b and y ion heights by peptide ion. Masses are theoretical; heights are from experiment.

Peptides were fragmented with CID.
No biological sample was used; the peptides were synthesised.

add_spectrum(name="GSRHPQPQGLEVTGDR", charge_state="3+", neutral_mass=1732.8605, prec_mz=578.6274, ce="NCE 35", data=[(301.162, 3, "b(3)"), (332.170, 20, "b(6)++"), (347.167, 2, "y(3)"), (380.696, 1, "b(7)++"), (438.221, 21, "b(4)"), (444.725, 7, "b(8)++"), (448.215, 5, "y(4)"), (473.236, 4, "b(9)++"), (529.778, 7, "b(10)++"), (535.274, 1, "b(5)"), (536.275, 100, "y(10)++"), (547.283, 7, "y(5)"), (594.299, 6, "b(11)++"), (643.834, 5, "b(12)++"), (648.831, 14, "y(12)++"), (663.332, 52, "b(6)"), (676.326, 8, "y(6)"), (694.357, 2, "b(13)++"), (717.360, 1, "y(13)++"), (780.382, 5, "b(15)++"), (789.410, 2, "y(7)"), (846.432, 13, "y(8)"), (974.490, 1, "y(9)"), (1071.543, 20, "y(10)")])

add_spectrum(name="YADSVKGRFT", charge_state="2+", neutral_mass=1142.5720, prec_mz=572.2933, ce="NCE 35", data=[(235.108, 14, "b(2)"), (267.134, 3, "y(2)"), (304.679, 7, "y(5)++"), (332.669, 3, "b(6)++"), (350.135, 17, "b(3)"), (361.179, 6, "b(7)++"), (397.730, 30, "y(7)++"), (423.235, 6, "y(3)"), (437.167, 12, "b(4)"), (439.230, 17, "b(8)++"), (455.243, 46, "y(8)++"), (480.257, 75, "y(4)"), (490.762, 36, "y(9)++"), (512.764, 100, "b(9)++"), (536.235, 16, "b(5)"), (608.352, 77, "y(5)"), (664.330, 1, "b(6)"), (707.420, 23, "y(6)"), (721.352, 3, "b(7)"), (794.452, 25, "y(7)"), (877.453, 4, "b(8)"), (909.479, 19, "y(8)"), (980.516, 3, "y(9)"), (1024.521, 4, "b(9)")])

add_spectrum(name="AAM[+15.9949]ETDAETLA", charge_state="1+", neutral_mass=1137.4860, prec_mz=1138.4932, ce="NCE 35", data=[(635.234, 4, "b(6)"), (706.271, 6, "b(7)"), (835.314, 22, "b(8)"), (936.362, 28, "b(9)"), (996.419, 1, "y(9)"), (1049.446, 100, "b(10)")])

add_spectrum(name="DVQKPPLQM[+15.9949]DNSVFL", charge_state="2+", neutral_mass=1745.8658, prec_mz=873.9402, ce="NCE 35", data=[(279.170, 8, "y(2)"), (343.161, 18, "b(3)"), (378.239, 1, "y(3)"), (453.756, 2, "b(8)++"), (465.271, 1, "y(4)"), (471.256, 13, "b(4)"), (641.808, 1, "b(11)++"), (685.324, 4, "b(12)++"), (694.341, 4, "y(6)"), (702.863, 7, "y(12)++"), (734.859, 25, "b(13)++"), (766.893, 23, "y(13)++"), (778.446, 17, "b(7)"), (808.393, 31, "b(14)++"), (816.427, 42, "y(14)++"), (841.376, 19, "y(7)"), (906.504, 10, "b(8)"), (969.435, 13, "y(8)"), (1053.540, 6, "b(9)"), (1168.567, 5, "b(10)"), (1179.571, 4, "y(10)"), (1276.624, 100, "y(11)"), (1282.610, 5, "b(11)"), (1369.642, 5, "b(12)"), (1404.719, 11, "y(12)"), (1468.710, 26, "b(13)")])

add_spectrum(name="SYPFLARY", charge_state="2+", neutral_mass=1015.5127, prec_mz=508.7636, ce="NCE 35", data=[(182.081, 9, "y(1)"), (251.103, 1, "b(2)"), (338.182, 15, "y(2)"), (348.155, 22, "b(3)"), (409.219, 62, "y(3)"), (418.227, 97, "b(7)++"), (465.248, 5, "y(7)++"), (495.224, 21, "b(4)"), (522.303, 69, "y(4)"), (608.308, 14, "b(5)"), (669.372, 100, "y(5)"), (679.345, 6, "b(6)"), (835.446, 9, "b(7)"), (929.488, 12, "y(7)")])

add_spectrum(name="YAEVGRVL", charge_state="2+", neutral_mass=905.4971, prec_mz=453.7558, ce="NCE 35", data=[(132.102, 2, "y(1)"), (231.170, 5, "y(2)"), (235.108, 62, "b(2)"), (336.706, 8, "y(6)++"), (338.674, 2, "b(6)++"), (364.150, 49, "b(3)"), (387.271, 5, "y(3)"), (388.208, 15, "b(7)++"), (444.293, 100, "y(4)"), (463.219, 20, "b(4)"), (520.240, 2, "b(5)"), (543.361, 58, "y(5)"), (672.404, 94, "y(6)"), (676.341, 4, "b(6)"), (743.441, 8, "y(7)"), (775.410, 10, "b(7)")])

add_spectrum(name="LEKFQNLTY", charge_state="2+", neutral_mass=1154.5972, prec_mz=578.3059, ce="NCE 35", data=[(182.081, 44, "y(1)"), (243.134, 28, "b(2)"), (283.129, 61, "y(2)"), (371.229, 11, "b(3)"), (396.213, 11, "y(3)"), (437.245, 6, "b(7)++"), (457.243, 6, "y(7)++"), (487.769, 100, "b(8)++"), (510.256, 22, "y(4)"), (518.297, 17, "b(4)"), (638.314, 11, "y(5)"), (646.356, 50, "b(5)"), (760.399, 22, "b(6)"), (785.383, 22, "y(6)"), (873.483, 72, "b(7)"), (913.478, 50, "y(7)"), (974.531, 56, "b(8)")])

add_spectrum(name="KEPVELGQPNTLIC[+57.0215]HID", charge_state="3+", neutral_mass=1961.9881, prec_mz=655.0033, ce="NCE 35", data=[(227.637, 7, "b(4)++"), (247.129, 13, "y(2)"), (258.145, 7, "b(2)"), (348.700, 3, "b(6)++"), (355.198, 3, "b(3)"), (377.211, 13, "b(7)++"), (384.188, 13, "y(3)"), (385.697, 10, "y(6)++"), (441.240, 27, "b(8)++"), (454.266, 10, "b(4)"), (489.766, 10, "b(9)++"), (493.242, 7, "y(8)++"), (541.769, 100, "y(9)++"), (544.218, 30, "y(4)"), (546.788, 13, "b(10)++"), (583.309, 33, "b(5)"), (597.312, 43, "b(11)++"), (605.798, 27, "y(10)++"), (634.309, 30, "y(11)++"), (690.851, 23, "y(12)++"), (696.393, 27, "b(6)"), (710.396, 27, "b(13)++"), (753.414, 17, "b(7)"), (755.372, 13, "y(13)++"), (770.387, 23, "y(6)"), (790.411, 23, "b(14)++"), (804.906, 10, "y(14)++"), (853.433, 27, "y(15)++"), (858.941, 30, "b(15)++"), (871.434, 20, "y(7)"), (881.473, 90, "b(8)"), (915.483, 57, "b(16)++"), (917.954, 13, "y(16)++"), (985.477, 3, "y(8)"), (1082.530, 30, "y(9)")])